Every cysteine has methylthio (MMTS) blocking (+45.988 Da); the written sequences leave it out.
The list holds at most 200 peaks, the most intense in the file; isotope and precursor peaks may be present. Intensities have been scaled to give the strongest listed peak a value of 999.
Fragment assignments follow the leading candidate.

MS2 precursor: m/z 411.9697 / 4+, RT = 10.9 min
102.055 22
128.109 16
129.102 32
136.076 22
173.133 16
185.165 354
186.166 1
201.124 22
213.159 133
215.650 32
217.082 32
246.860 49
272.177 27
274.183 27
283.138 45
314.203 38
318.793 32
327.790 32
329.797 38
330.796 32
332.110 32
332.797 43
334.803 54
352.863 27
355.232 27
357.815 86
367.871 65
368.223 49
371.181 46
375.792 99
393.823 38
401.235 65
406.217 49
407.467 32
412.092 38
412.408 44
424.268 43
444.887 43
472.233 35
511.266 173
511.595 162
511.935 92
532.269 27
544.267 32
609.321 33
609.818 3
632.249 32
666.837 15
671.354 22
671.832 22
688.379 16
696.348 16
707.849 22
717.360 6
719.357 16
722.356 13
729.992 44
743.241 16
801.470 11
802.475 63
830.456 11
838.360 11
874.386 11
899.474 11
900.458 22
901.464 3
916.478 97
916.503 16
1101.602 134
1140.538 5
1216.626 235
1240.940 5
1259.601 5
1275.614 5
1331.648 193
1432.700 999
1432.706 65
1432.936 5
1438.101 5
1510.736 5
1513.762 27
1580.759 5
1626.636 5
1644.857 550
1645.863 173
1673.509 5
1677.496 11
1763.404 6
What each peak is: 215.65 y3 2+ +VRR; 688.38 y5 +EE; 801.47 y6 +I; 401.24 y6 2+; 916.48 y7 +D; 1101.60 y9 +GK; 367.87 y9 3+; 1216.63 y10 +D; 406.22 y10 3+; 1331.65 y11 +D; 1432.70 y12 +T; 511.27 y13 3+ +V; 213.16 b2 +LV; 314.20 b3 +T; 544.27 b5 +DD; 671.35 y5-NH3; 899.47 y7-NH3; 707.85 y12-H2O 2+; 1513.76 y13-H2O; 185.17 a2; 407.47 parent-H2O 4+; 1644.86 parent; 201.12 internal VT; 217.08 internal TD; 332.11 internal TDD; 102.06 imm. E; 186.17 a2 isotope; 1645.86 parent isotope
Call: LVTDDGKDIEEVRR (firm)
Monoisotopic mass: 1643.8479 Da
Explained intensity: 66%
Observed mass: 1643.850 Da
Residues whose order the peaks leave open: G6-K7, V12-R14

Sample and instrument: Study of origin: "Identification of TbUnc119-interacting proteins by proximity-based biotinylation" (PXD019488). Organism of origin: Trypanosoma brucei. Cleaved with trypsin. Recorded on TripleTOF 5600.